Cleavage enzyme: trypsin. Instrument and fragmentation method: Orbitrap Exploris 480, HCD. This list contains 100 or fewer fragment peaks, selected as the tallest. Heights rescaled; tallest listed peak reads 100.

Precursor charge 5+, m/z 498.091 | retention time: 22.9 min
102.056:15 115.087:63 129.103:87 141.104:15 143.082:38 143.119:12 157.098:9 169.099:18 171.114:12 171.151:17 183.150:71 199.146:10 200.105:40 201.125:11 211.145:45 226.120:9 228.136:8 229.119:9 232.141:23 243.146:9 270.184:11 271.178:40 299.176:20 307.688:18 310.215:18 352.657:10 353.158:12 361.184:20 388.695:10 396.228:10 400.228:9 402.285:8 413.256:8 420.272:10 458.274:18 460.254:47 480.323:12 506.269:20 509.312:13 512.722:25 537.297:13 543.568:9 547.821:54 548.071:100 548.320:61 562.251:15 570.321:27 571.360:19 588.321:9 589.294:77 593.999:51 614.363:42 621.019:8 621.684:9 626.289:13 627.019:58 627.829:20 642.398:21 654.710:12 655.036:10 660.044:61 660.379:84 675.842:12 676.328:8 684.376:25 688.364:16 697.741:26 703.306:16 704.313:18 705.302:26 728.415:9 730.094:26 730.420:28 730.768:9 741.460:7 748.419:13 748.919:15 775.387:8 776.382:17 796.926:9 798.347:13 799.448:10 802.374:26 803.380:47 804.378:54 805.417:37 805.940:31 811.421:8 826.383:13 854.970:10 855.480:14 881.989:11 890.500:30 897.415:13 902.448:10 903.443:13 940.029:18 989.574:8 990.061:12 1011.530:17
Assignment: AAGVPIVVAVNKIDKPDANPDRVK (99%)
Theoretical neutral mass: 2485.4017 Da; Explained intensity: 45%; Bond coverage: 18 of 23; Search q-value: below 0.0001; Source protein: Translation initiation factor IF-2 (infB, A0A4P6HNW6); Precursor neutral mass: 2485.419 Da; Order not fixed by the main ion series: P16-D17, P20-D21, R22-K24
Fragment ions: y3 402.285, y5 614.363, y5(2+) 307.688, y6 728.415, y7 799.448, y7(2+) 400.228, y9 1011.530, y9(2+) 506.269, y10(2+) 570.321, y11(2+) 627.829, y12(2+) 684.376, y13(2+) 748.419, y14(3+) 537.297, y15(2+) 854.970, y16(2+) 890.500, y16(3+) 593.999, y17(2+) 940.029, y17(3+) 627.019, y18(2+) 989.574, y18(3+) 660.044, y19(3+) 697.741, y20(3+) 730.094, y21(5+) 458.274, b2 143.082, b3 200.105, b4 299.176, b5 396.228, b6 509.312, y1-H2O 129.103, y14-NH3(2+) 796.926, y16-NH3(2+) 881.989, a2 115.087, a4 271.178, internal-AGV 228.136, internal-VVA 270.184, internal-VPI 310.215, internal-AVNK 413.256, internal-PIVVA 480.323, y18(3+) isotope 660.379, y13(2+) isotope 748.919, y15(2+) isotope 855.480